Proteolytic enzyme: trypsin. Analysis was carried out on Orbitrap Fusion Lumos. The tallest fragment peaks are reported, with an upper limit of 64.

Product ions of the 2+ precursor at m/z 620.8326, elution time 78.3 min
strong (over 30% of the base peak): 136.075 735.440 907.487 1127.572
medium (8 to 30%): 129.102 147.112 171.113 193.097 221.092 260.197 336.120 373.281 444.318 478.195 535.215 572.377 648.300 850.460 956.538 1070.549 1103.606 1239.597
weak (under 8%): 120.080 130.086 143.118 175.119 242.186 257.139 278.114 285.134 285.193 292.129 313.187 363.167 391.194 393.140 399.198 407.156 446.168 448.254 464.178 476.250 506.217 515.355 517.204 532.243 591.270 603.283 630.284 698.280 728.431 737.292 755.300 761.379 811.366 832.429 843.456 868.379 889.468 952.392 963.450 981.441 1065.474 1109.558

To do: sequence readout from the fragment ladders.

Precursor m/z 620.8326, charge 2+, neutral mass 1239.651 Da.

The y series is read from the C-terminus and starts from water plus a proton (19.018):
y1 147.112: +128.094 = K
y2 260.197: +113.085 = L/I
y3 373.281: +113.084 = L/I
y4 444.318: +71.037 = A
y5 515.355: +71.037 = A
y6 572.377: +57.022 = G
y7 735.440: +163.063 = Y
y8 850.460: +115.020 = D
y9 907.487: +57.027 = G
y10 1070.549: +163.062 = Y
y11 1127.572: +57.023 = G
Subtract the last y ion from the whole peptide (MH+): 113.09 = L/I

The b ions, taken from the N-terminus, build up from a proton (1.007):
b2 171.113: +170.106 = a gap that could be A + V, or G + L/I
b4 391.194: +220.081 = a gap that could be G + Y
b 868.379: +477.185 = residues not identified by this step
Gap between the last b ion and the whole peptide (MH+, less water): 354.27 = residues not identified by this step

With a calculated mass of 1239.650 Da, LGYGDYGAAILK is the matched peptide. Note that the steps do not separate L from I.

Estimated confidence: high, 99%
Fragment assignments:
| m/z | ion |
|---|---|
| 129.102 | y1-H2O |
| 130.086 | y1-NH3 |
| 136.075 | imm(Y) |
| 143.118 | a2 |
| 147.112 | y1 |
| 171.113 | b2 |
| 193.097 | GY-CO internal |
| 221.092 | GY internal |
| 242.186 | y2-H2O |
| 260.197 | y2 |
| 278.114 | GYG internal |
| 292.129 | YGA internal |
| 313.187 | GAAI internal |
| 336.120 | YGD internal |
| 363.167 | YGAA internal |
| 373.281 | y3 |
| 391.194 | b4 |
| 393.140 | GYGD internal |
| 407.156 | DYGA internal |
| 444.318 | y4 |
| 515.355 | y5 |
| 572.377 | y6 |
| 735.440 | y7 |
| 850.460 | y8 |
| 868.379 | b9 |
| 907.487 | y9 |
| 963.450 | b10-H2O |
| 1070.549 | y10 |
| 1109.558 | y11-H2O |
| 1127.572 | y11 |